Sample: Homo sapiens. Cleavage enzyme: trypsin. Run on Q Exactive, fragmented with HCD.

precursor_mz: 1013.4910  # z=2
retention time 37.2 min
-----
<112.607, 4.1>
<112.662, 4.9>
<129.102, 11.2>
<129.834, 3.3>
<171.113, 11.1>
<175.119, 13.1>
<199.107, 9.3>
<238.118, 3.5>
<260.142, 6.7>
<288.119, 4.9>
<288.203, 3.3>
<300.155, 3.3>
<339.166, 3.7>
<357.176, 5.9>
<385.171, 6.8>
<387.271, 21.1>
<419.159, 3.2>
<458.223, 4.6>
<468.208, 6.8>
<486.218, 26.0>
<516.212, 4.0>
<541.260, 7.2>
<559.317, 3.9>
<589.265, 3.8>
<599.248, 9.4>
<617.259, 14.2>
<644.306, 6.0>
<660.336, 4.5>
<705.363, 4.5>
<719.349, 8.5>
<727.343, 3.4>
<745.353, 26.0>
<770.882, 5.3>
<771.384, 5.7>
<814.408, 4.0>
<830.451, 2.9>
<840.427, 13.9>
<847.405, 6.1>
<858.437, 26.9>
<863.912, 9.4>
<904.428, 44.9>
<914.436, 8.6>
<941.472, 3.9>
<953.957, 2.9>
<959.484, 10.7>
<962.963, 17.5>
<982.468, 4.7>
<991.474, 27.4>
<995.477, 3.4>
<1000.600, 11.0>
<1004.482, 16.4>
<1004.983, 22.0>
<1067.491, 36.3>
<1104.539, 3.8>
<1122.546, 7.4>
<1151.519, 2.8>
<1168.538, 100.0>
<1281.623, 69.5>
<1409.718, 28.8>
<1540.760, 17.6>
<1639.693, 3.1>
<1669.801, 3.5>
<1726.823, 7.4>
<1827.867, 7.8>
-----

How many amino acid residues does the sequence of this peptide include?
Residues: 18.

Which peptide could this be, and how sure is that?
TPTGEMKITYGQC[+57.0215]GDVLR
Certainty: 99%
Could also be: none close

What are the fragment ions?
1168.54 = y10+ | 1281.62 = y11+ | 904.43 = y8+ | 1067.49 = y9+ | 1409.72 = y12+ | 858.44 = b8+ | 745.35 = b7+ | 486.22 = b5+ | 1004.98 = precursor-NH3++ | 387.27 = y3+ | 1540.76 = y13+ | 962.96 = y17++ | 1004.48 = precursor-H2O++ | 617.26 = b6+ | 840.43 = b8-H2O+ | 175.12 = y1+ | 171.11 = a2+ | 959.48 = b9+ | 599.25 = b6-H2O+ | 863.91 = y15++ | 199.11 = b2+ | 914.44 = y16++ | 719.35 = y6+ | 1827.87 = y16+ | 1726.82 = y15+ | 1122.55 = b10+ | 468.21 = b5-H2O+ | 385.17 = internal PTGE | 260.14 = internal MK | 847.41 = y7+ | 644.31 = internal PTGEMK | 357.18 = b4+ | 771.38 = y13++ M+1 | 770.88 = y13++ | 288.12 = internal TGE | 458.22 = a5+ | 705.36 = y12++ | 516.21 = internal PTGEM | 559.32 = y5+ | 941.47 = b9-H2O+ | 589.27 = a6+ | 1104.54 = b10-H2O+ | 339.17 = b4-H2O+ | 1669.80 = y14+ | 727.34 = b7-H2O+ | 300.16 = b3+ | 288.20 = y2+ | 419.16 = internal TGEM | 1639.69 = b15+ | 953.96 = y17-H2O++ | 1151.52 = y10-NH3+

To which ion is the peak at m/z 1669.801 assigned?
Peak m/z 1669.801 -> y14+: the last 14 residues (EMKITYGQCGDVLR), charge 1+.

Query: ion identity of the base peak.
m/z 1168.538 is labelled y10+, which refers to the last 10 residues (TYGQCGDVLR), charge 1+.